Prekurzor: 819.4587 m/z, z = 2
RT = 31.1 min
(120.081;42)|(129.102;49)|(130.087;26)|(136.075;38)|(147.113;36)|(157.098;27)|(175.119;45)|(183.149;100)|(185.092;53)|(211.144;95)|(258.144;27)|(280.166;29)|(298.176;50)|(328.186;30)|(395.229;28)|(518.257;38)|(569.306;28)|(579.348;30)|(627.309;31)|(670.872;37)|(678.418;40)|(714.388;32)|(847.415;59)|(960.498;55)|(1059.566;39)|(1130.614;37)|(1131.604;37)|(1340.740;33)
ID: LPSPIAVLTLDQDQK (99%)
Formula: C73H124N18O24
Precursor error: -0.5 ppm
Explained intensity: 79%
Backbone bonds with an ion: 9 of 14
Observed mass: 1636.903 Da
Stretches of unproven order: L1-P2, T9-D11, Q12-Q14
Identified fragments:
ion	m/z
y1-H2O	129.102
y1-NH3	130.087
y1	147.113
int. PS-CO	157.098
a2	183.149
int. PS	185.092
b2	211.144
y2-NH3	258.144
b3-H2O	280.166
b3	298.176
b4	395.229
y4	518.257
b6	579.348
y12++	670.872
b7	678.418
y13++	714.388
y7	847.415
y8	960.498
y9	1059.566
y10	1130.614
y12	1340.740

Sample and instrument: Conditions of this sample: material: biological traces on historical clothing; extract: SDS-PAGE single band, trypsin digest. Proteins were digested with trypsin. MS used: Orbitrap Astral.